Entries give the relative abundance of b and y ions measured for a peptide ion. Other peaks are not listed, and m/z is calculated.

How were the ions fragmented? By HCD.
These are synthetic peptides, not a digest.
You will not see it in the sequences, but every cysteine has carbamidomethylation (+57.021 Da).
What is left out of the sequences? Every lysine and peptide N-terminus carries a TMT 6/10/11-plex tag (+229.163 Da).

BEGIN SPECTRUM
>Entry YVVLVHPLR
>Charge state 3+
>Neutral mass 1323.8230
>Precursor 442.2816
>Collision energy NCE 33
mass,Relative,label
175.119,210,y1
193.132,30,y3 2+
261.661,250,y4 2+
288.203,40,y2
311.195,20,y5 2+
367.737,10,y6 2+
385.256,1000,y3
393.234,130,b1
470.795,20,b6 2+
492.302,410,b2
522.315,410,y4
591.370,680,b3
621.383,180,y5
704.454,630,b4
734.467,80,y6
803.523,250,b5
833.536,20,y7
END SPECTRUM

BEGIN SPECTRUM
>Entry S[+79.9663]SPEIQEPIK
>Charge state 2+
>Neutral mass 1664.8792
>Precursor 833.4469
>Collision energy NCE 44
mass,Relative,label
376.276,1000,y1
397.169,210,b1
484.201,30,b2
489.360,160,y2
543.324,10,y7 2+
586.413,850,y3
710.296,60,b4
715.455,120,y4
843.514,70,y5
956.598,20,y6
END SPECTRUM

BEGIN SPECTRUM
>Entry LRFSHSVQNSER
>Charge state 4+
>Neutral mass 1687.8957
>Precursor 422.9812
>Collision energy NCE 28
mass,Relative,label
175.119,150,y1
196.100,10,y3 2+
250.181,10,b2 2+
253.122,10,y4 2+
290.843,110,b5 3+
304.162,90,y2
317.151,40,y5 2+
319.854,240,b6 3+
352.877,60,b7 3+
367.232,20,b4 2+
391.194,260,y3
395.563,140,b8 3+
433.577,40,b9 3+
435.761,580,b5 2+
462.588,10,b10 3+
479.277,1000,b6 2+
505.237,510,y4
528.811,550,b7 2+
592.841,120,b8 2+
633.295,350,y5
649.862,20,b9 2+
732.363,20,y6
END SPECTRUM

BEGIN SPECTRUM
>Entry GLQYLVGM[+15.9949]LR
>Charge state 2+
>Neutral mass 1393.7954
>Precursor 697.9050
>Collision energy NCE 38
mass,Relative,label
175.119,1000,y1
287.192,470,b1
288.203,330,y2
400.276,430,b2
492.260,40,y4
528.334,620,b3
591.328,40,y5
691.398,630,b4
704.412,40,y6
804.482,570,b5
867.476,30,y7
903.550,250,b6
960.572,210,b7
995.534,20,y8
1107.607,30,b8
1108.618,30,y9
END SPECTRUM

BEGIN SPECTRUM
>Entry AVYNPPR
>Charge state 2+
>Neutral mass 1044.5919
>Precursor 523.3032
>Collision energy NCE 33
mass,Relative,label
175.119,190,y1
272.172,40,y2
301.207,180,b1
369.224,230,y3
400.276,190,b2
483.267,90,y4
563.339,240,b3
646.331,150,y5
677.382,1000,b4
745.399,210,y6
774.435,40,b5
END SPECTRUM

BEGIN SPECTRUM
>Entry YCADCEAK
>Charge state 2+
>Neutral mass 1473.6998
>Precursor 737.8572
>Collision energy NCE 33
mass,Relative,label
376.276,150,y1
393.234,490,b1
447.313,350,y2
553.264,180,b2
624.301,150,b3
736.386,750,y4
739.328,1000,b4
851.413,110,y5
922.450,120,y6
1028.401,550,b6
1082.481,430,y7
1099.439,150,b7
END SPECTRUM

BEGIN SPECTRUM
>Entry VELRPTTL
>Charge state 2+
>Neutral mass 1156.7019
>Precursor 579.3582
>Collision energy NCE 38
mass,Relative,label
132.102,258,y1
233.150,850,y2
334.197,54,y3
364.237,516,b4 2+
412.763,1000,b5 2+
431.250,301,y4
463.287,828,b6 2+
513.811,484,b7 2+
727.466,505,b4
824.519,21,b5
925.567,204,b6
1026.615,43,b7
END SPECTRUM

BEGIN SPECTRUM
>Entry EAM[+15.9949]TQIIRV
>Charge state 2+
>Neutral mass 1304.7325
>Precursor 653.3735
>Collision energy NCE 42
mass,Relative,label
274.187,184,y2
359.213,895,b1
387.271,132,y3
430.250,500,b2
500.355,79,y4
577.285,158,b3
594.834,53,b8 2+
628.414,1000,y5
678.333,79,b4
729.462,263,y6
806.392,184,b5
919.476,53,b6
END SPECTRUM

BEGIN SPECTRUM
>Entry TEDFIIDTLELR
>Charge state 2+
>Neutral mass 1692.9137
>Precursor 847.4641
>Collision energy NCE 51
mass,Relative,label
175.119,510,y1
288.203,350,y2
331.218,120,b1
417.246,20,y3
460.260,120,b2
530.330,20,y4
575.287,1000,b3
631.377,140,y5
722.356,420,b4
835.440,160,b5
948.524,20,b6
1063.551,50,b7
END SPECTRUM